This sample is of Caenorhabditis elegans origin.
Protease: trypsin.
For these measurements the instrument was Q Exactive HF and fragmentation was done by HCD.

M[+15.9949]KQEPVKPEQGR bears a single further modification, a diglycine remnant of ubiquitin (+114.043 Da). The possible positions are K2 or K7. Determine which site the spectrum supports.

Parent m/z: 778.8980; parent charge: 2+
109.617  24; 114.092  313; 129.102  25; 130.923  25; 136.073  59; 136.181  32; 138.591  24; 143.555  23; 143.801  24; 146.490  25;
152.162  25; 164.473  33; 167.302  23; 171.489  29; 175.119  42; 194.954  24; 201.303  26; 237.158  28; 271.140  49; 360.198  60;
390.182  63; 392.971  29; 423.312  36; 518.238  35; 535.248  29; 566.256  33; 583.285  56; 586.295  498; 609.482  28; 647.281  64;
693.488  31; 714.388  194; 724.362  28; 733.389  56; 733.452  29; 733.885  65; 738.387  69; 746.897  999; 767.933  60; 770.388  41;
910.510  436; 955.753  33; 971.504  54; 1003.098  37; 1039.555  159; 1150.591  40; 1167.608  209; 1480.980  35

Site assignment: K2 (M[+15.9949]K[+114.0429]QEPVKPEQGR). When tested against y6 at 714.388, y8 at 910.510 and y10 at 1167.608, the placement at K2 holds and the placement at K7 does not.

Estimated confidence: secure
Matched peaks: y1 = 175.119; y3 = 360.198; b2 = 390.182; b3 = 518.238; b4-CH4SO = 583.285; y5 = 586.295; b4 = 647.281; y6 = 714.388; parent-CH4SO++ = 746.897; parent-NH3++ = 770.388; y8 = 910.510; b7 = 971.504; y9 = 1039.555; y10-NH3 = 1150.591; y10 = 1167.608